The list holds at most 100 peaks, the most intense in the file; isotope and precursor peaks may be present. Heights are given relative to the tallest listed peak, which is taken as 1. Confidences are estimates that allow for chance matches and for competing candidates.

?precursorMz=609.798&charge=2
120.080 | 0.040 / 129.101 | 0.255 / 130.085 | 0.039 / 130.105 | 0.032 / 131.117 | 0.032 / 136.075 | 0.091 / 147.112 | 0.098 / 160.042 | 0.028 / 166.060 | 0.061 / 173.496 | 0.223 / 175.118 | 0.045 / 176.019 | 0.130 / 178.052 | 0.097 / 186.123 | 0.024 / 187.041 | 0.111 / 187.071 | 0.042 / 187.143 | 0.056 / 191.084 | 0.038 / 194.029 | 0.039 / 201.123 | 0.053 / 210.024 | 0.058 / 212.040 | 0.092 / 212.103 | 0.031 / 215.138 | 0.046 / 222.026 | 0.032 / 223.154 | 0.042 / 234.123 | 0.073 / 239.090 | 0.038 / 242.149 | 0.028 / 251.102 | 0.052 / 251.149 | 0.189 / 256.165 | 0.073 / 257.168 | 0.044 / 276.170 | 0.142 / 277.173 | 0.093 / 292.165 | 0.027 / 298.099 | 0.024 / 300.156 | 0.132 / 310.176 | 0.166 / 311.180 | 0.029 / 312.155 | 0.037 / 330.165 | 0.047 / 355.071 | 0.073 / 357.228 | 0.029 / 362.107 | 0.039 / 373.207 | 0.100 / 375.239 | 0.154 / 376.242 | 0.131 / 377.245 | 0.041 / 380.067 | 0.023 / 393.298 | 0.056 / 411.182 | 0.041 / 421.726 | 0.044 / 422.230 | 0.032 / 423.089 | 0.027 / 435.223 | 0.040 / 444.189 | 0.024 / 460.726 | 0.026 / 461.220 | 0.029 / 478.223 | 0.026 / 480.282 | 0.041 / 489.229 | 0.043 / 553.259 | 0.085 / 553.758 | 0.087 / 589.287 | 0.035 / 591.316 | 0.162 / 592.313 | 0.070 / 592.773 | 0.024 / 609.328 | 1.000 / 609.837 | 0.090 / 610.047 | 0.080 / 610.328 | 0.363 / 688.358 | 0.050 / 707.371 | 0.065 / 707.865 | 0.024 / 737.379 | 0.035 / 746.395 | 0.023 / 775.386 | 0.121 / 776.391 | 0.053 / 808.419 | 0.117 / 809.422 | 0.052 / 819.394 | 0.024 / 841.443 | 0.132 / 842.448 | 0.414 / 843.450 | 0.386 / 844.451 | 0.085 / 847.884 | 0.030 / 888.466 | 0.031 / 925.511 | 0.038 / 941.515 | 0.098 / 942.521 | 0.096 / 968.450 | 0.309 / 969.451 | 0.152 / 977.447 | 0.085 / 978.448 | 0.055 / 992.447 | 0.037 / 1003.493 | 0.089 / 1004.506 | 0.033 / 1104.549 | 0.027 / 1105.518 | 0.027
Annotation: 175.118: y_1 +R, 737.379: y_6, 808.419: y_7 +A, 968.450: y_8 +C[Carbamidomethyl], 1105.518: y_9 +H, 553.259: y_9^2, 251.149: b_2 +LH, 411.182: b_3 +C[Carbamidomethyl], 223.154: a_2, 120.080: immonium F, 553.758: y_9^2 13C, 809.422: y_7 13C, 969.451: y_8 13C
Peptide candidates: {"LHC[Carbamidomethyl]AGNMLFR": "probable"}
Formula: C52H83N17O13S2
Calculated mass: 1217.5798 Da
Explained intensity: 14%
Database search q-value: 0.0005
Protein: E3 ubiquitin-protein ligase RNF213 (Rnf213, E9Q555)
Position in protein: 1590-1599
Protein's organism: Mus musculus
Neutral mass: 1217.581 Da

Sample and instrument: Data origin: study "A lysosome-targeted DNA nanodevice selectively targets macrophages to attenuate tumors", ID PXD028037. Sample: Mus musculus. The protein sample was treated with trypsin for digestion. Fragmentation was carried out by HCD, with Orbitrap Fusion Lumos as the instrument.